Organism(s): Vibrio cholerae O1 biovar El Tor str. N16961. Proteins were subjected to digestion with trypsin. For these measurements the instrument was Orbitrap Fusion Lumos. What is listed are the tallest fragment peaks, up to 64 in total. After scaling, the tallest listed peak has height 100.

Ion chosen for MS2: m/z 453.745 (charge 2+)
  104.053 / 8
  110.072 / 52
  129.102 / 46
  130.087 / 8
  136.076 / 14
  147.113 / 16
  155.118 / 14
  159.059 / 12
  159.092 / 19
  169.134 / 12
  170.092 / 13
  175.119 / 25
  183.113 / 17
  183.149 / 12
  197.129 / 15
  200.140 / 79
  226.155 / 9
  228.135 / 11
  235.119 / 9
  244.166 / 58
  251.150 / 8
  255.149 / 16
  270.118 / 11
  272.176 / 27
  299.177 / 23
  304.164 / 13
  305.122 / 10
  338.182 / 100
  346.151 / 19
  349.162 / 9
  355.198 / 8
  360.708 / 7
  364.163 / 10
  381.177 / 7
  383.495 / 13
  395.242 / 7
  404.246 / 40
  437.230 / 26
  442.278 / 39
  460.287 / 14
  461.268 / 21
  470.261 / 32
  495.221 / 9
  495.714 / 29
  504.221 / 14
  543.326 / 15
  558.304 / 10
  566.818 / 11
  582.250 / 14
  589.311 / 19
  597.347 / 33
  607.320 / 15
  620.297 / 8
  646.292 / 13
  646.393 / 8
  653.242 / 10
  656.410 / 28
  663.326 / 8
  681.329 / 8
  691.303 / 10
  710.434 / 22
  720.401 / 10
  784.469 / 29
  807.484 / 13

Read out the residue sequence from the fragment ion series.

Precursor (2+) at m/z 453.745: neutral mass 905.475 Da.

Here is the y series, read from the C-terminus and starting from water plus a proton (19.018):
y1 147.113: +128.095 = K
y2 244.166: +97.053 = P
y4 470.261: +226.095 = possibly E + P
y5 607.320: +137.059 = H
y6 720.401: +113.081 = L/I
From the final y ion to the full peptide (MH+): 186.08 = W

b ions read from the N-terminal end; the starting point is a proton (1.007):
b? 437.230: +436.223 = a gap that this step does not resolve
b? 663.326: +226.096 = possibly E + P
Mass difference, last b ion to MH+ minus H2O: 225.15 = possibly K + P

So far the sequence reads WLH<gap 226.096>PK, with masses in place of the unread parts. L = Leu or Ile.

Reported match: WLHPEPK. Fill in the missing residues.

226.096 Da is PE, whose residues add up to 226.095.
Total: 905.476 Da calculated, 905.475 Da from the precursor.

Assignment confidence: very strong
Assignments: 244.166 = y2+; 110.072 = immonium H; 129.102 = y1-H2O+; 470.261 = y4+; 272.176 = a2+; 437.230 = b3+; 589.311 = y5-H2O+; 346.151 = internal HPE-H2O; 159.092 = immonium W; 147.113 = y1+; 607.320 = y5+; 304.164 = y5++; 364.163 = internal HPE; 720.401 = y6+; 226.155 = y2-H2O+; 130.087 = y1-NH3+; 663.326 = b5+; 355.198 = y3-H2O+; 360.708 = y6++
Probable second peptide in the scan: NLPNHQLTPVAR (3+, m/z 453.92): 175.119 = y1+; 228.135 = b2+; 442.278 = y4+; 543.326 = y5+; 656.410 = y6+; 784.469 = y7+